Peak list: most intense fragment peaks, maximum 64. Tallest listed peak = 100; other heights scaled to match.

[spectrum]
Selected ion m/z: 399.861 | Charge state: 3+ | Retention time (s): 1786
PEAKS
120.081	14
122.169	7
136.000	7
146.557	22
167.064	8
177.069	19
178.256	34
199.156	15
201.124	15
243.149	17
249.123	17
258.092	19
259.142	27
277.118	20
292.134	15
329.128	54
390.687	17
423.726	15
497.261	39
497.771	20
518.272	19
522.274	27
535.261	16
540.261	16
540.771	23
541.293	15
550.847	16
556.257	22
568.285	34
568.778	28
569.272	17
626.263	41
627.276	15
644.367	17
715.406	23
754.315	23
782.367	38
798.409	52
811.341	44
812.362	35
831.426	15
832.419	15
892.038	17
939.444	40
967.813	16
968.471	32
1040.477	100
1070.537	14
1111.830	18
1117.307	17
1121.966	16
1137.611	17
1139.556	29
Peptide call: TCFDAAQGKTR [firm, 99%]
Modifications: none; Elemental formula: C49H80N16O17S; Monoisotopic mass: 1196.5608 Da; Matched intensity: 33%; Bonds covered: 9 of 10; Protein match: Regulator of G-protein signaling 16 (RGS16, O15492); Residues: 150-160; Stretches of unproven order: T1-C2
Interpreted peaks:
ion	m/z
y8 2+	423.726
y9 2+	497.261
z6	644.367
z7	715.406
c6	626.263
c7	754.315
c8	811.341
c9	939.444
c10	1040.477
y2-NH3	259.142
y10-NH3 2+	540.261
a2	177.069
F immonium	120.081

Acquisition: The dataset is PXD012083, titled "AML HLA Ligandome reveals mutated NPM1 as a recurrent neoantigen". The sample comes from Homo sapiens. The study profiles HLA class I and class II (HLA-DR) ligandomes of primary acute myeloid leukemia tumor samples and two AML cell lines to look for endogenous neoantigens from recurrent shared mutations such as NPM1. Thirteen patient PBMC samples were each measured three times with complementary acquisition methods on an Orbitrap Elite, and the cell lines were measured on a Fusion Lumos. Conditions of this sample: clinical group: acute myeloid leukemia; extract: HLA-bound peptides (immunoprecipitation). The peptides went into the measurement without being digested by a protease. How were the ions fragmented? By EThcD.